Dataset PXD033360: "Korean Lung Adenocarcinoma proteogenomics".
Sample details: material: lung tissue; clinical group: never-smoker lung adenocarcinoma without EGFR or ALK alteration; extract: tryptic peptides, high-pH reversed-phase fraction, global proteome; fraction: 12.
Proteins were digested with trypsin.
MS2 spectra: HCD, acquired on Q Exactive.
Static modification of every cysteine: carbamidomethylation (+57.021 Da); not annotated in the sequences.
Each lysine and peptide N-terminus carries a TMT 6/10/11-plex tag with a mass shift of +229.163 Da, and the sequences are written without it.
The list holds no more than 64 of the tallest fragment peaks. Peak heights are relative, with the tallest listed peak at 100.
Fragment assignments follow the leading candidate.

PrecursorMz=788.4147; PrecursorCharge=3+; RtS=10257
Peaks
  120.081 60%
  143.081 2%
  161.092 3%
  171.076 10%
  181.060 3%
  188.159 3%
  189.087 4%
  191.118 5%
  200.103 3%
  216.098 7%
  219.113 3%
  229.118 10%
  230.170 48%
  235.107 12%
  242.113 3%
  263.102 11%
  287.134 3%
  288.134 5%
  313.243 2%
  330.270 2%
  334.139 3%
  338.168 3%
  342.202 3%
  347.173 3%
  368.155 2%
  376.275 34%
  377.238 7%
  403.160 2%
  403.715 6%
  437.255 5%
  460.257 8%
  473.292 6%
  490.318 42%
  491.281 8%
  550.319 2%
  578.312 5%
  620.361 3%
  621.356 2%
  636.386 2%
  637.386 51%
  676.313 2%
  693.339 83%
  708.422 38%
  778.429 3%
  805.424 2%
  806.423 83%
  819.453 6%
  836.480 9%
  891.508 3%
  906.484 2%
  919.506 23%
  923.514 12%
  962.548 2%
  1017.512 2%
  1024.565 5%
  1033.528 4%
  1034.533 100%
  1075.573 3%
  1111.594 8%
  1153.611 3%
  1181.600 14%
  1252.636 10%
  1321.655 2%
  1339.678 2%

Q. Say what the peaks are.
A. Imm-F (120.081), int. ST-CO (161.092), int. ST-H2O (171.076), int. ST (189.087), int. FA-CO (191.118), int. QA (200.103), int. SQ (216.098), int. FA (219.113), int. DL (229.118), tag ion (230.170), int. DF-CO (235.107), int. DF (263.102), int. SQA (287.134), int. DFA (334.139), int. DLI (342.202), int. QAF (347.173), y(1)+ (376.275), b(1)+ (377.238), y(2)-NH3+ (473.292), y(2)+ (490.318), b(2)+ (491.281), a(3)+ (550.319), b(3)+ (578.312), y(3)-NH3+ (620.361), y(3)+ (637.386), b(4)-NH3+ (676.313), b(4)+ (693.339), y(4)+ (708.422), a(5)+ (778.429), b(5)+ (806.423), y(5)-NH3+ (819.453), y(5)+ (836.480), a(6)+ (891.508), y(6)-NH3+ (906.484), b(6)+ (919.506), y(6)+ (923.514), b(7)-NH3+ (1017.512), y(7)+ (1024.565), b(7)+ (1034.533), y(8)+ (1111.594), a(8)+ (1153.611), b(8)+ (1181.600), b(9)+ (1252.636), b(10)-H2O+ (1321.655), b(10)+ (1339.678)

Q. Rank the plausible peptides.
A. {"FNSDLIDFASTSQAFNK": 0.99}

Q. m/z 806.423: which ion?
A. Ion b(5)+ is the peak at m/z 806.423: the first 5 residues (FNSDL), charge 1+.